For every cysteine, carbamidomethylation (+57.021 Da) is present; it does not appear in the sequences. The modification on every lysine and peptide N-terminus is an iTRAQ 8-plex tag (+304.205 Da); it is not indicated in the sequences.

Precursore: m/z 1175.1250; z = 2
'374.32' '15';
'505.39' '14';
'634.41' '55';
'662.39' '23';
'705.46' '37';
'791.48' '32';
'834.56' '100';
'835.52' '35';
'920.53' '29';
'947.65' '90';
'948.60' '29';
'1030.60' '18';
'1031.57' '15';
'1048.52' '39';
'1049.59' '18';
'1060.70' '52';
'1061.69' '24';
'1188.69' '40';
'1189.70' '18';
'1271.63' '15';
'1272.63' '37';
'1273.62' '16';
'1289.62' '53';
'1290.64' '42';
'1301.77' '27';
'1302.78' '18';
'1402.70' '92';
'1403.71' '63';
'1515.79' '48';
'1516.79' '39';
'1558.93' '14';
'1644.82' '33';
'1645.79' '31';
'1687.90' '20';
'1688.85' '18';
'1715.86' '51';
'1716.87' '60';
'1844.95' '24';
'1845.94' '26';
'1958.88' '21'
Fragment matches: 374.32 is y3-NH3 | 505.39 is b2 | 634.41 is b3 | 662.39 is y6 | 705.46 is b4 | 791.48 is y7 | 834.56 is b5 | 835.52 is b5 iso1 | 920.53 is y8 | 947.65 is b6 | 948.60 is b6 iso1 | 1030.60 is y9-H2O | 1048.52 is y9 | 1049.59 is y9 iso1 | 1060.70 is b7 | 1061.69 is b7 iso1 | 1188.69 is b8 | 1189.70 is b8 iso1 | 1271.63 is y11-H2O | 1272.63 is y11-NH3 | 1273.62 is y11-NH3 iso1 | 1289.62 is y11 | 1290.64 is y11 iso1 | 1301.77 is b9 | 1302.78 is b9 iso1 | 1402.70 is y12 | 1403.71 is y12 iso1 | 1515.79 is y13 | 1516.79 is y13 iso1 | 1558.93 is b11 | 1644.82 is y14 | 1645.79 is y14 iso1 | 1687.90 is b12 | 1688.85 is b12 iso1 | 1715.86 is y15 | 1716.87 is y15 iso1 | 1844.95 is y16 | 1845.94 is y16 iso1
Best match: SLEAEILQLQEELASSER
Assignment confidence: almost certain
Modifications: only the fixed ones; Chemical formula: C93[13C]7H169N26[15N]O37; Theoretical neutral mass: 2348.2378 Da; Explained intensity: 97%; Backbone bonds with an ion: 11 of 17; Protein: Myosin-10 (Myh10, Q9JLT0); Measured neutral mass: 2348.235 Da; Residues the ladder does not order: S1-L2, L13-R18

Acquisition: The sample was prepared from Rattus rattus. Sample conditions: material: INS-1E insulinoma cells; strain: INS-1E. Digestion was done with trypsin. Acquired on LTQ Orbitrap Velos with CID. MS2 resolution: low (0.5 m/z tolerance).